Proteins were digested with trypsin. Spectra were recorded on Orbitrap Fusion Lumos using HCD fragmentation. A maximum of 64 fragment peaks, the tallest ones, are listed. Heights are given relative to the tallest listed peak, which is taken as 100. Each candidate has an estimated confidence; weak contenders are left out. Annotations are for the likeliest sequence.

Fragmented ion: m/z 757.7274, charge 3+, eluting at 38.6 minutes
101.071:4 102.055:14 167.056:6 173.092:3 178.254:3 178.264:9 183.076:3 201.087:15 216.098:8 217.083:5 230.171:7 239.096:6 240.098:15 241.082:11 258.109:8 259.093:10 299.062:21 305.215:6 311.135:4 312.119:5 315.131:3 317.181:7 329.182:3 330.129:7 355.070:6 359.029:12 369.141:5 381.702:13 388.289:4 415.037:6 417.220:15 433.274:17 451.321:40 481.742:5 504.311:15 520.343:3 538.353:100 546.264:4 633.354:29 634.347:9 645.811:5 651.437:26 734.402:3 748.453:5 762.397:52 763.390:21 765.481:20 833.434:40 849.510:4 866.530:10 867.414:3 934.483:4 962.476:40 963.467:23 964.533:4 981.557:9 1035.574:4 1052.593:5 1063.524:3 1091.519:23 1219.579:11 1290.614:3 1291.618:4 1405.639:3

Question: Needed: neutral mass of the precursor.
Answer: It comes to 2270.160 Da, via (m/z − 1.00728) × 3.

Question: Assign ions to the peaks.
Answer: 451.321 y1+ +K[TMTpro], 538.353 y2+ +S, 651.437 y3+ +L, 765.481 y4+ +N, 866.530 y5+ +T, 981.557 y6+ +N[Deamidated], 1052.593 y7+ +A, 433.274 b1+ +[TMTpro]-Q, 504.311 b2+ +A, 633.354 b3+ +E, 762.397 b4+ +E, 833.434 b5+ +A, 962.476 b6+ +E, 1091.519 b7+ +E, 1219.579 b8+ +Q, 1290.614 b9+ +A, 1405.639 b10+ +N[Deamidated], 520.343 y2-H2O+, 748.453 y4-NH3+, 849.510 y5-NH3+, 964.533 y6-NH3+, 1035.574 y7-NH3+, 734.402 a4+, 934.483 a6+, 1063.524 a7+, 173.092 int(AE-CO), 183.076 int(AE-H2O), 201.087 int(AE), 216.098 int(TN), 217.083 int(N[Deamidated]T), 240.098 int(EQ-H2O), 241.082 int(EE-H2O), 258.109 int(EQ), 259.093 int(EE), 312.119 int(AEE-H2O), 315.131 int(QAN[Deamidated]), 329.182 int(TNL), 330.129 int(AEE), 101.071 immonium Q, 102.055 immonium E, 305.215 cleaved tag, 1291.618 b9+ iso1

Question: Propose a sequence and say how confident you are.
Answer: [TMTpro]-QAEEAEEQAN[Deamidated]TNLSK[TMTpro] - near certain

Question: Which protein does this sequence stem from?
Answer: Myosin-6 (Myh6, Q02566), residues 1883 to 1897; number of other genes with the same peptide: 1.

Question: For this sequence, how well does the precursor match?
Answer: Against the calculated m/z of 757.7247, the error is +3.5 ppm.

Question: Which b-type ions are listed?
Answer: b1, b2, b3, b4, b5, b6, b7, b8, b9 and b10.

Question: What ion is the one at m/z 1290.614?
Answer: m/z 1290.614 is b9+: the first 9 residues (QAEEAEEQA), charge 1+.